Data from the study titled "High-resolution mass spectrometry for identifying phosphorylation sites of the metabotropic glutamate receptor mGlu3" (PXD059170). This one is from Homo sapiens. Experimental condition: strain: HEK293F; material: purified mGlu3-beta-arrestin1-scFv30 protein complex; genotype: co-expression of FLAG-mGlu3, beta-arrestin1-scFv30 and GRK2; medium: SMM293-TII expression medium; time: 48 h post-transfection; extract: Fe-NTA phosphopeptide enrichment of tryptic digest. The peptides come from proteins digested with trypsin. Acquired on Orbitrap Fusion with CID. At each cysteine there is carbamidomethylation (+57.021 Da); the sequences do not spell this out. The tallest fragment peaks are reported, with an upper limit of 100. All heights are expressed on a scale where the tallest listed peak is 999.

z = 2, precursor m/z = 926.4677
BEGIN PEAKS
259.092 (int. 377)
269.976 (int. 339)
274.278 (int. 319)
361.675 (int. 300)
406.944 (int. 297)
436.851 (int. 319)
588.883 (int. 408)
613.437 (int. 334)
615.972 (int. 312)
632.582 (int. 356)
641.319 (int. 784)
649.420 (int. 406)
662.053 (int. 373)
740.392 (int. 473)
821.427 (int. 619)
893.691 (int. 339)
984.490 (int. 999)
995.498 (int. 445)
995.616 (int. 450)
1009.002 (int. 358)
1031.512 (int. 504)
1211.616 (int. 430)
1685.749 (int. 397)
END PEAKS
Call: no confident match
Precursor neutral mass: 1850.921 Da